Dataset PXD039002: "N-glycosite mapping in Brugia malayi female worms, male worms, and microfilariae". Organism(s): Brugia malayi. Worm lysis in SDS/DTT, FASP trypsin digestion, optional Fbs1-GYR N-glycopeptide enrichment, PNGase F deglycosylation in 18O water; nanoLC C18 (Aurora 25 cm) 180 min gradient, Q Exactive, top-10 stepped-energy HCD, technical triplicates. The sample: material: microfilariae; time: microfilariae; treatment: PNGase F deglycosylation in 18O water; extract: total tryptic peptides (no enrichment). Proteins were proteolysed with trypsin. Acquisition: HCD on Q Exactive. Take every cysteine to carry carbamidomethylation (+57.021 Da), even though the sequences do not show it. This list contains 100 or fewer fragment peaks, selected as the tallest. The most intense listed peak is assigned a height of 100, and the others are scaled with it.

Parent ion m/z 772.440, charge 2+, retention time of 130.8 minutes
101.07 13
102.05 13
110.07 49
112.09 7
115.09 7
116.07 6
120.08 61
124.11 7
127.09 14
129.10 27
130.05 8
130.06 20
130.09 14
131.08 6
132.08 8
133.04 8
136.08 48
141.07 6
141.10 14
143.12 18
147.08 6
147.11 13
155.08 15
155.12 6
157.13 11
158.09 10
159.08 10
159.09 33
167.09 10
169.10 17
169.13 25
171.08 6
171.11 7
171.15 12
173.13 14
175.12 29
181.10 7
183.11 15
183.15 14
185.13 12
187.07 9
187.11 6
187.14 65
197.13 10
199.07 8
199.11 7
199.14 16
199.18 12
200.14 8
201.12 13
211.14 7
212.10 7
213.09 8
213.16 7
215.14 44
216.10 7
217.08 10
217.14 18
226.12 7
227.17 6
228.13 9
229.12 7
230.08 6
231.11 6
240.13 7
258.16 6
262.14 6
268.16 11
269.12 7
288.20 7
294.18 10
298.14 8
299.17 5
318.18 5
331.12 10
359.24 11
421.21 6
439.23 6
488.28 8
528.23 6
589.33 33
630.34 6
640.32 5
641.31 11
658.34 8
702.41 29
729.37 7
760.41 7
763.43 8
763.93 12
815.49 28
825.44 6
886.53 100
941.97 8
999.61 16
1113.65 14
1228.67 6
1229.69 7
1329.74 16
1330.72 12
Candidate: TLTDNIALITEALR (confident, 99%)
Bond coverage: 12 of 13
Neutral mass: 1542.865 Da
Matched peaks: 175.12 -> y1, 288.20 -> y2, 359.24 -> y3, 488.28 -> y4, 589.33 -> y5, 702.41 -> y6, 815.49 -> y7, 886.53 -> y8, 999.61 -> y9, 1113.65 -> y10, 1228.67 -> y11, 1329.74 -> y12, 215.14 -> b2, 658.34 -> b6, 729.37 -> b7, 158.09 -> y1-NH3, 197.13 -> b2-H2O, 528.23 -> b5-NH3, 640.32 -> b6-H2O, 641.31 -> b6-NH3, 825.44 -> b8-NH3, 187.14 -> a2, 630.34 -> a6, 763.43 -> precursor-H2O 2+, 763.93 -> precursor-NH3 2+, 299.17 -> int NIA, 331.12 -> int TDN, 102.05 -> imm E, 112.09 -> imm R-NH3, 1229.69 -> y11 isotope